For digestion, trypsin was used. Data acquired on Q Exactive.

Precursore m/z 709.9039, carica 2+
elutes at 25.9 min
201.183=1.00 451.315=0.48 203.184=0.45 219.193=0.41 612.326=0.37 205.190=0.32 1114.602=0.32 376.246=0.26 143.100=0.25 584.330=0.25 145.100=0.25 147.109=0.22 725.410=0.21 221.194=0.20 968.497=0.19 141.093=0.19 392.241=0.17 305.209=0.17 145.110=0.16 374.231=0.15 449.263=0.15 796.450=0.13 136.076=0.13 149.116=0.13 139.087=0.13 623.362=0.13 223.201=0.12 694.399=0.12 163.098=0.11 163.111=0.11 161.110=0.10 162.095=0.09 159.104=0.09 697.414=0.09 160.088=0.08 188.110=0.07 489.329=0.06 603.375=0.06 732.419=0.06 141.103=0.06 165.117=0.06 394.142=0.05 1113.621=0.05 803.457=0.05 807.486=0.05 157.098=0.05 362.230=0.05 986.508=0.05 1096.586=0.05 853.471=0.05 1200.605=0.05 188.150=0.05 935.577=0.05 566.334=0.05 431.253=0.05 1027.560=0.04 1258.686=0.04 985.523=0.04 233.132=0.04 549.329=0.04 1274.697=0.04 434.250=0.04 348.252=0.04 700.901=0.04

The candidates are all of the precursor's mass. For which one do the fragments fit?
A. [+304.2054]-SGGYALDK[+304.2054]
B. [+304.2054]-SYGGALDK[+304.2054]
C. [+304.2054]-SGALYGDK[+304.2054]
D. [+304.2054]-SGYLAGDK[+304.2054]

Answer: D

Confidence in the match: 99%
Explained peaks:
- Y immonium, 136.076
- cleaved tag, 305.209
- b1+, 392.241
- b2-H2O+, 431.253
- b2+, 449.263
- y1+, 451.315
- y2+, 566.334
- a3+, 584.330
- b3+, 612.326
- y3+, 623.362
- y4+, 694.399
- a4+, 697.414
- parent-H2O++, 700.901
- b4+, 725.410
- b5+, 796.450
- y5+, 807.486
- b6+, 853.471
- b7+, 968.497
- y7+, 1027.560